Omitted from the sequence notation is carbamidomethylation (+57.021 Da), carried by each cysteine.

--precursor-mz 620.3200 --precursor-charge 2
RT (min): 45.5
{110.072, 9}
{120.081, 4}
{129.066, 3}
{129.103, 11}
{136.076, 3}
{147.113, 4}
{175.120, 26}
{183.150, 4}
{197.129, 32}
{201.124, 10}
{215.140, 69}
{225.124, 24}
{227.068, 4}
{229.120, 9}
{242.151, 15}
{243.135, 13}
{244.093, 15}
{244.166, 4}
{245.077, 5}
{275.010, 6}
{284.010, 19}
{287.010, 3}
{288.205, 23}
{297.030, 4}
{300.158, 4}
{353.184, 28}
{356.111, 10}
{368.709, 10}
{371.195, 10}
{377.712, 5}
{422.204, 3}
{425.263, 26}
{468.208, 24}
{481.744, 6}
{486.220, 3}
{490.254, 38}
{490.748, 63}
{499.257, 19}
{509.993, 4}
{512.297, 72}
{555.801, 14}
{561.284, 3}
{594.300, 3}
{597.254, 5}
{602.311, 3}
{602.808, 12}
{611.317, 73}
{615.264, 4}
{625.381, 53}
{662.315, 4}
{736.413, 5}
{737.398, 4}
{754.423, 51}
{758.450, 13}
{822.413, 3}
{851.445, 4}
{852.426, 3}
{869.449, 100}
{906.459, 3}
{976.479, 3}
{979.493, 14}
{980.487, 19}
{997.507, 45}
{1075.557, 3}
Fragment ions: 110.072 is H immonium, 175.120 is y1, 201.124 is int(LS), 215.140 is a2, 225.124 is b2-H2O, 227.068 is int(DE-H2O), 242.151 is int(LQ), 243.135 is b2, 244.093 is int(QD), 245.077 is int(DE), 288.205 is y2, 353.184 is b3-H2O, 368.709 is y6-H2O++, 371.195 is b3, 377.712 is y6++, 425.263 is y3, 468.208 is b4-H2O, 486.220 is b4, 490.254 is y8-H2O++, 490.748 is y8-NH3++, 499.257 is y8++, 512.297 is y4, 555.801 is y9++, 597.254 is b5-H2O, 611.317 is prec-H2O++, 615.264 is b5, 625.381 is y5, 736.413 is y6-H2O, 737.398 is y6-NH3, 754.423 is y6, 851.445 is y7-H2O, 852.426 is y7-NH3, 869.449 is y7, 979.493 is y8-H2O, 980.487 is y8-NH3, 997.507 is y8
ID: ELQDELSHLR (very high, 99%)
Modifications: none
Chemical formula: C52H86N16O19
Calculated mass: 1238.6255 Da
Error: -0.1 ppm
Matched intensity: 83%
Bond coverage: 9 of 9

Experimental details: The sample originates from Homo sapiens. Fragmentation was carried out by HCD.